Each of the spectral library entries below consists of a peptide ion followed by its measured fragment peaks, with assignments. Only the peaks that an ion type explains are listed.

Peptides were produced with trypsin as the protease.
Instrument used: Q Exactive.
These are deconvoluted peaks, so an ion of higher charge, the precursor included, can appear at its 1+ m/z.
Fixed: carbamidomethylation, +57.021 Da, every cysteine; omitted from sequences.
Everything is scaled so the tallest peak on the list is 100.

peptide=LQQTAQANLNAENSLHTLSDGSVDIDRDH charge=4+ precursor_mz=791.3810
101.0709, int 44 "Imm-Q"
110.0711, int 43 "Imm-H"
145.0966, int 10 "TA-CO internal"
155.0811, int 8 "TA-H2O internal"
156.0766, int 16 "y1"
173.0913, int 12 "TA internal"
186.0862, int 32 "AN internal"
200.1019, int 34 "AQ internal"
200.1377, int 16 "NL-CO internal"
212.1018, int 18 "QT-H2O internal"
214.1539, int 9 "a2"
225.1215, int 34 "b2-NH3"
228.1330, int 18 "NL internal"
230.1125, int 25 "QT internal"
239.1124, int 12 "HT internal"
242.1487, int 100 "b2"
283.1391, int 9 "QTA-H2O internal"
299.1707, int 9 "ANL internal"
301.1487, int 20 "QTA internal"
328.1599, int 11 "y5^2+"
370.2073, int 23 "b3"
427.2035, int 30 "y3"
453.2413, int 8 "b4-H2O"
507.2341, int 9 "y9^2+"
542.2274, int 15 "y4"
655.3114, int 38 "y5"
770.3379, int 53 "y6"
783.8631, int 16 "y14^2+"
869.4056, int 10 "y7"
1005.4510, int 13 "y18^2+"
1013.4562, int 35 "y9"
1097.9799, int 11 "y20^2+"
1215.5087, int 26 "y11"
1429.6554, int 20 "y13"
1548.6923, int 16 "y14-H2O"
1991.8975, int 10 "y18-H2O"
2080.9424, int 27 "y19"
2176.9507, int 24 "y20-H2O"
2194.9805, int 45 "y20"
2604.1743, int 18 "y24-NH3"
Certainty: 99%

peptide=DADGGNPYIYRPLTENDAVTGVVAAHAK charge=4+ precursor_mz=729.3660
110.0710, int 30 "Imm-H"
129.1017, int 26 "y1-H2O"
130.0858, int 10 "y1-NH3"
136.0752, int 40 "Imm-Y"
147.1120, int 17 "y1"
159.0758, int 100 "a2"
173.0554, int 12 "DG internal"
187.0707, int 52 "b2"
201.1217, int 9 "y2-NH3"
209.1023, int 13 "AH internal"
212.1025, int 7 "NP internal"
218.1493, int 8 "y2"
230.0763, int 17 "ND internal"
233.1275, int 25 "PY-CO internal"
258.1442, int 7 "VTG internal"
261.1222, int 28 "PY internal"
302.0974, int 14 "b3"
344.1181, int 12 "DGGN internal"
355.2069, int 22 "y3"
426.2449, int 26 "y4"
497.2800, int 25 "y5"
596.3463, int 52 "y6"
670.3017, int 7 "PLTEND internal"
695.4088, int 7 "y7"
752.4358, int 39 "y8"
853.4870, int 62 "y9"
952.5526, int 11 "y10"
2012.0240, int 12 "y19"
2125.0984, int 12 "y20"
2385.2202, int 12 "y22"
Certainty: 99%

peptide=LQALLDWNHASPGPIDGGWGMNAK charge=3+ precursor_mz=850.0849
101.0714, int 3 "Imm-Q"
110.0715, int 13 "Imm-H"
129.1021, int 11 "y1-H2O"
130.0862, int 5 "y1-NH3"
147.1122, int 9 "y1"
155.0813, int 11 "PG internal"
157.1332, int 5 "AL-CO internal"
159.0915, int 13 "Imm-W"
172.1076, int 3 "QA-CO internal"
183.1490, int 14 "PI-CO internal"
185.1283, int 9 "AL internal"
200.1027, int 5 "QA internal"
209.1026, int 5 "HA internal"
211.1441, int 4 "PI internal"
214.1539, int 5 "a2"
218.1498, int 8 "y2"
225.1230, int 29 "b2-NH3"
242.1494, int 100 "b2"
252.1106, int 5 "NH internal"
296.1598, int 6 "b3-NH3"
313.1864, int 74 "b3"
315.1638, int 5 "y3-NH3"
326.1710, int 4 "PID internal"
332.1925, int 11 "y3"
365.2186, int 3 "PGPI internal"
398.2739, int 5 "a4"
426.2711, int 7 "b4"
438.1866, int 4 "WNH internal"
463.2302, int 4 "y4"
480.2449, int 5 "PGPID internal"
520.2531, int 16 "y5"
706.3271, int 6 "y6"
763.3477, int 7 "y7"
820.3743, int 33 "y8"
935.3997, int 26 "y9"
1145.5410, int 16 "y11"
1154.0348, int 8 "y22^2+"
1202.5573, int 5 "y12"
1249.6132, int 6 "b11"
1299.6125, int 56 "y13"
1386.6533, int 13 "y14"
1457.6638, int 5 "y15"
1594.7301, int 5 "y16"
1894.8438, int 5 "y18"
2122.9490, int 7 "y20"
Certainty: 99%

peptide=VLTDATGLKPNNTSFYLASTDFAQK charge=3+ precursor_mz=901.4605
101.0710, int 9 "Imm-Q"
120.0805, int 74 "Imm-F"
129.1018, int 73 "y1-H2O"
130.0859, int 15 "y1-NH3"
136.0752, int 61 "Imm-Y"
147.1123, int 28 "y1"
159.0767, int 8 "TG internal"
171.0756, int 7 "TS-H2O internal"
185.1640, int 100 "a2"
187.1427, int 5 "LT-CO internal"
189.0864, int 7 "TS internal"
200.1024, int 8 "AQ internal"
207.1124, int 8 "SF-CO internal"
212.1026, int 11 "PN internal"
213.1584, int 54 "b2"
215.1391, int 8 "LT internal"
217.0811, int 14 "TD internal"
229.0930, int 7 "NN internal"
235.1069, int 15 "SF internal"
257.1600, int 14 "y2-H2O"
258.1435, int 27 "y2-NH3"
270.1072, int 5 "TDA-H2O internal"
275.1696, int 16 "y2"
283.1417, int 14 "FY-CO internal"
288.1176, int 14 "TDA internal"
311.1377, int 9 "FY internal"
314.2059, int 5 "b3"
326.1433, int 7 "PNN internal"
329.1822, int 6 "y3-NH3"
346.2088, int 20 "y3"
427.1887, int 8 "PNNT internal"
493.2746, int 29 "y4"
608.3011, int 19 "y5"
640.3292, int 6 "b7-H2O"
709.3418, int 26 "y6"
796.3813, int 61 "y7"
867.4178, int 80 "y8"
980.5032, int 23 "y9"
1143.5521, int 22 "y10"
Certainty: 99%